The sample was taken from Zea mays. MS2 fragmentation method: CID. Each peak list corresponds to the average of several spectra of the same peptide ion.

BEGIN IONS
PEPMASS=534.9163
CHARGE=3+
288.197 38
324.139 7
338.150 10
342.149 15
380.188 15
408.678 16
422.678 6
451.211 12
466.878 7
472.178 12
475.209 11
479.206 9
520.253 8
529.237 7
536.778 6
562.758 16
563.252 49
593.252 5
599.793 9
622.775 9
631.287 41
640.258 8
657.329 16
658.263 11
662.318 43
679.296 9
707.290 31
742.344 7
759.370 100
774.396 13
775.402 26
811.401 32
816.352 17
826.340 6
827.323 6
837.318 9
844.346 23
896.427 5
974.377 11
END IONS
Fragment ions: 288.197 [y2], 324.139 [b3-H2O], 342.149 [b3], 380.188 [y6^2+], 422.678 [b8^2+], 451.211 [a4], 466.878 [y12^3+], 472.178 [int. PVC[+57.0215]D], 479.206 [b4], 529.237 [p-NH3^3+], 562.758 [y10^2+], 563.252 [y4], 593.252 [b6], 622.775 [y11-NH3^2+], 631.287 [y11^2+], 658.263 [b12^2+], 662.318 [y5], 679.296 [a7], 707.290 [b7], 742.344 [y6-NH3], 759.370 [y6], 816.352 [a8], 826.340 [b8-H2O], 827.323 [b8-NH3], 844.346 [b8], 896.427 [y7]
Candidates:
#1 FGHHGGNHPVC[+57.0215]DLR, probability 99%
PTMs: carbamidomethylation on C11
Chemical formula: C68H99N25O19S
Matched intensity: 74%
Bond coverage: 9 of 13
Residues the ladder does not order: F1-G2, C11-D12, L13-R14